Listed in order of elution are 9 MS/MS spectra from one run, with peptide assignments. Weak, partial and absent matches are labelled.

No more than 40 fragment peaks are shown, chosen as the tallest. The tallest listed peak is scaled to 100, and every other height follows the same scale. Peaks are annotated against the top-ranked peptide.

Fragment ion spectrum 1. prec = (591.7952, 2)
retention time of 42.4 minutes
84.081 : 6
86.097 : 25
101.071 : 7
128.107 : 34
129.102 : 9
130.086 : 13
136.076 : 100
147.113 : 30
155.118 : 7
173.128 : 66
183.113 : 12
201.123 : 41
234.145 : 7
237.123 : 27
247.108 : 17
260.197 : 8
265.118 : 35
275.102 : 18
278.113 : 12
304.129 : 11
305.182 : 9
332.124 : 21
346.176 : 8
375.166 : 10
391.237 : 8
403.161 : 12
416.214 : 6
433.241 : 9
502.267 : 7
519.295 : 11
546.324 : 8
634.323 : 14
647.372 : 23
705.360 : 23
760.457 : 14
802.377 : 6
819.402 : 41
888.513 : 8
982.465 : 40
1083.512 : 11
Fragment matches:
  147.113 y1 +K
  260.197 y2 +I
  391.237 y3 +M
  519.295 y4 +Q
  634.323 y5 +N[Deamidated]
  705.360 y6 +A
  819.402 y7 +N
  982.465 y8 +Y
  1083.512 y9 +T
  201.123 b2 +VT
  129.102 y1-H2O
  130.086 y1-NH3
  502.267 y4-NH3
  802.377 y7-NH3
  183.113 b2-H2O
  346.176 b3-H2O
  173.128 a2
  237.123 internal TY-CO
  247.108 internal TY-H2O
  265.118 internal TY
  278.113 internal YN
  84.081 K-NH3 immonium
  86.097 L/I immonium
  101.071 Q immonium
  136.076 Y immonium
Sequences that fit: {"VTYNAN[Deamidated]QMIK": 0.98}
Formula: C51H83N13O17S; Precursor mass error: +0.7 ppm

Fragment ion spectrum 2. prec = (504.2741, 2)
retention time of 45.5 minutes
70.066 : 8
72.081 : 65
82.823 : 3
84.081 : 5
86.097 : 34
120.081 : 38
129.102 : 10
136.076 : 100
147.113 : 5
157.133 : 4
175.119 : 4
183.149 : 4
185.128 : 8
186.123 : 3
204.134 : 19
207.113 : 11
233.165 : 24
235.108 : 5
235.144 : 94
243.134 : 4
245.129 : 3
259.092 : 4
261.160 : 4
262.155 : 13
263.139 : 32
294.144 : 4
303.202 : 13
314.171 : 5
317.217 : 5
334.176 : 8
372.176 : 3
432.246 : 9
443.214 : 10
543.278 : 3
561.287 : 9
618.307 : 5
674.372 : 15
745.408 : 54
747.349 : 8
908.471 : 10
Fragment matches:
  147.113 y1 +K
  204.134 y2 +G
  303.202 y3 +V
  432.246 y4 +E
  561.287 y5 +E
  674.372 y6 +L
  745.408 y7 +A
  908.471 y8 +Y
  263.139 b2 +VY
  334.176 b3 +A
  129.102 y1-H2O
  186.123 y2-H2O
  543.278 y5-H2O
  245.129 b2-H2O
  235.144 a2
  157.133 internal AL-CO
  185.128 internal AL
  207.113 internal YA-CO
  235.108 internal YA
  243.134 internal LE
  259.092 internal EE
  314.171 internal ALE
  372.176 internal LEE
  443.214 internal ALEE
  72.081 V immonium
  84.081 K-NH3 immonium
  86.097 L/I immonium
  136.076 Y immonium
Sequences that fit: {"VYALEEVGK": 0.99}
Formula: C46H74N10O15; Precursor mass error: +0.1 ppm

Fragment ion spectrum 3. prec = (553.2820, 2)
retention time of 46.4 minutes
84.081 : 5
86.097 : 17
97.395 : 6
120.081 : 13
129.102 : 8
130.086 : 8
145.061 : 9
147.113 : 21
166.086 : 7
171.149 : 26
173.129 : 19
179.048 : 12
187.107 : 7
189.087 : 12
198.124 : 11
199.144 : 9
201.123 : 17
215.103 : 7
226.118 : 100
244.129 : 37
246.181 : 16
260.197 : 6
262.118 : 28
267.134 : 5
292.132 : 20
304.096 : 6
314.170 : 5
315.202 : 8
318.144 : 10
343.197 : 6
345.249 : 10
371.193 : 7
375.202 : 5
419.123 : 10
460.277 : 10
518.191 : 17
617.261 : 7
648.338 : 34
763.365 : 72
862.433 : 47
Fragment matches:
  147.113 y1 +K
  246.181 y2 +V
  345.249 y3 +V
  460.277 y4 +D
  648.338 y6 +GM
  763.365 y7 +D
  862.433 y8 +V
  145.061 b2 +GS
  244.129 b3 +V
  343.197 b4 +V
  129.102 y1-H2O
  130.086 y1-NH3
  226.118 b3-H2O
  315.202 a4
  171.149 internal VV-CO
  187.107 internal SV
  199.144 internal VV
  215.103 internal VD
  304.096 internal DGM
  314.170 internal VVD
  371.193 internal VVDG
  419.123 internal DGMD
  84.081 K-NH3 immonium
Sequences that fit: {"GSVVDGMDVVK": 0.99}
Formula: C46H80N12O17S; Precursor mass error: +0.8 ppm

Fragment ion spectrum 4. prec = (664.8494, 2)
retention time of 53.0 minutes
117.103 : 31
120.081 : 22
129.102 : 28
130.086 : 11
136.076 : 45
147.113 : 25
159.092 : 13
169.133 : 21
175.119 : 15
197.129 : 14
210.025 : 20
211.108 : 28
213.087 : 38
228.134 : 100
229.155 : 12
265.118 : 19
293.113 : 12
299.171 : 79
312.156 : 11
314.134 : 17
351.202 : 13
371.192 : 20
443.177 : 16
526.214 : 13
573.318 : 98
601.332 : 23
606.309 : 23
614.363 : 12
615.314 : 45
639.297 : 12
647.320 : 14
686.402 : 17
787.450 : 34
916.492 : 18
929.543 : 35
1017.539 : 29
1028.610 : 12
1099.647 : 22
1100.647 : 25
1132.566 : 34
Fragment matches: -
Sequences that fit: no peptide assigned

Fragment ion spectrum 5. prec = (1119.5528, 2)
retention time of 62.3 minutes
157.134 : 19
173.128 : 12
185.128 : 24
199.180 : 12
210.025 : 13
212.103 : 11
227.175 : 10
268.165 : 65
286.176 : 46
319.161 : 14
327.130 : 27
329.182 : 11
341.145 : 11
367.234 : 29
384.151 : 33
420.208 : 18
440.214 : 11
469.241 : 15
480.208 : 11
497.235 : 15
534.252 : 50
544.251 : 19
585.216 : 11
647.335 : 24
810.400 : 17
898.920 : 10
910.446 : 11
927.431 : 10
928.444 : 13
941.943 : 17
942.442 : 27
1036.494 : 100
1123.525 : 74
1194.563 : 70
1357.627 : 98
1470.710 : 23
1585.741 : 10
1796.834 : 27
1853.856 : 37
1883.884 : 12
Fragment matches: -
Sequences that fit: unidentified

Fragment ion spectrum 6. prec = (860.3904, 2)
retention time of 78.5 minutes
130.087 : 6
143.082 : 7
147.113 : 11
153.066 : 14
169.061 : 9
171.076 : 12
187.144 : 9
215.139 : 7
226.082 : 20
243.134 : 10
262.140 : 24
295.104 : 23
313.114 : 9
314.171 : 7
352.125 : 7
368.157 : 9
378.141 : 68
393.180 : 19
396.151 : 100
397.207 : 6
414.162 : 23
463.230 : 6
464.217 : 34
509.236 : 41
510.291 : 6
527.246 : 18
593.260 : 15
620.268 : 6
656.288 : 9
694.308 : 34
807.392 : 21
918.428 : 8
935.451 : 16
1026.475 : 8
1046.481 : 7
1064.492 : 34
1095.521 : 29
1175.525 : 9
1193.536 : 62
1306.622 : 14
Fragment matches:
  147.113 y1 +K
  262.140 y2 +D
  393.180 y3 +M
  464.217 y4 +A
  593.260 y5 +E
  694.308 y6 +T
  807.392 y7 +L
  935.451 y8 +Q
  1064.492 y9 +E
  1193.536 y10 +E
  1306.622 y11 +L
  169.061 b2 +AN[Ammonia-loss]
  226.082 b3 +G
  313.114 b4 +S
  414.162 b5 +T
  527.246 b6 +L
  656.288 b7 +E
  1026.475 b10 +EQL
  130.087 y1-NH3
  918.428 y8-NH3
  1046.481 y9-H2O
  1175.525 y10-H2O
  295.104 b4-H2O
  396.151 b5-H2O
  509.236 b6-H2O
  187.144 internal TL-CO
  215.139 internal TL
  243.134 internal LE
Sequences that fit: {"AN[Ammonia-loss]GSTLEEQLTEAMDK": 0.75, "none of these": 0.25}

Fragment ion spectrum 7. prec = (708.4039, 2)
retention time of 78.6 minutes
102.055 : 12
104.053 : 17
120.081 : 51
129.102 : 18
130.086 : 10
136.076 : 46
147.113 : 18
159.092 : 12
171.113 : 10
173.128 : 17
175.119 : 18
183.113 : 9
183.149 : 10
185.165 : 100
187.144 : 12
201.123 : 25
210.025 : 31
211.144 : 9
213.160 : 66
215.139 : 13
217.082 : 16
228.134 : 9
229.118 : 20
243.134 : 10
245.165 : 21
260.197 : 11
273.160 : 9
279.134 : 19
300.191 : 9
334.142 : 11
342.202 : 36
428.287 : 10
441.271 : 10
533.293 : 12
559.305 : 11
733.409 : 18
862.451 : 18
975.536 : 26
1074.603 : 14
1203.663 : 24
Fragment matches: -
Sequences that fit: none found

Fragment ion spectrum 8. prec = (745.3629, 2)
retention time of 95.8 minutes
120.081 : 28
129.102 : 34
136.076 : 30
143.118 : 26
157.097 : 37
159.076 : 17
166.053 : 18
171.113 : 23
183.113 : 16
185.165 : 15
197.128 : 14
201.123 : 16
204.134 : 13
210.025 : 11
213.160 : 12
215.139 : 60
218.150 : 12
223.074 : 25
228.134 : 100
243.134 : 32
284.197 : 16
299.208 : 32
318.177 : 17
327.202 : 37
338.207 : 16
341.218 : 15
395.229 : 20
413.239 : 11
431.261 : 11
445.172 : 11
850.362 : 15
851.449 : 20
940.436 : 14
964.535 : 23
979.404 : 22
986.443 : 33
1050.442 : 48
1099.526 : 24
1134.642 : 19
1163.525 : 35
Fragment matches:
  166.053 y1 +M[Oxidation]
  223.074 y2 +G
  850.362 y7
  979.404 y8 +E
  1050.442 y9 +A
  1163.525 y10 +I
  157.097 b2 +GV
  228.134 b3 +A
  327.202 b4 +V
  159.076 y2-CH4SO
  986.443 y9-CH4SO
  1099.526 y10-CH4SO
  129.102 a2
  299.208 a4
  143.118 internal VA-CO
  171.113 internal VA
  183.113 internal SL-H2O
  185.165 internal VI-CO
  201.123 internal SL
  213.160 internal VI
  284.197 internal AVI
  413.239 internal VIAE
  136.076 Y immonium
Sequences that fit: {"GVAVIAEYLESLGM[Oxidation], carrying a sodium ion in place of a proton (+21.982 Da) at an undetermined site": 0.90}

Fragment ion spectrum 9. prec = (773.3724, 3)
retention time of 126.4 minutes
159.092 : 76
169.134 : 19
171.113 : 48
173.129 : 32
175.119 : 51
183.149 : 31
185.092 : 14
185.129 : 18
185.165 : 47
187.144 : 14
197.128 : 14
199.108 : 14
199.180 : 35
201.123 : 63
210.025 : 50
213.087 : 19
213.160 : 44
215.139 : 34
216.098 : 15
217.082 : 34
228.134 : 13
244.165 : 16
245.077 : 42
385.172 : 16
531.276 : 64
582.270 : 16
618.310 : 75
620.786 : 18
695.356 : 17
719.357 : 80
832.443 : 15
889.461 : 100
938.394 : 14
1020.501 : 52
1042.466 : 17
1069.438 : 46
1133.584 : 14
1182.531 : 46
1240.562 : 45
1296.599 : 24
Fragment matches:
  531.276 y5
  618.310 y6 +S
  719.357 y7 +T
  832.443 y8 +L
  889.461 y9 +G
  1020.501 y10 +M
  1133.584 y11 +I
  245.077 b2 +DE
  938.394 b8
  1069.438 b9 +M
  1182.531 b10 +L
  217.082 a2
  171.113 internal GL
  185.092 internal SP
  185.129 internal LA
  187.144 internal LT-CO
  197.128 internal LT-H2O
  199.108 internal PT
  215.139 internal LT
  385.172 internal PTGE
  159.092 W immonium
Sequences that fit: {"DEGWLAEHMLIMGLTSPTGEK isolated at M+3": 0.90}
Formula: C101H159N25O33S2

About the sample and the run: The analysed material came from Porites lobata. Coral host S9 fraction in 6 M urea, centrifuged to remove zooxanthellae; reduced, alkylated, trypsin-digested; nanoLC C18 (5-35% acetonitrile, 90 min) on Q Exactive, top-20 DDA, triplicate injections, QC every 5th injection. Experimental condition: material: coral fragment; extract: host S9 post-mitochondrial protein fraction, tryptic digest. The digesting enzyme was trypsin. Measured on Q Exactive (HCD).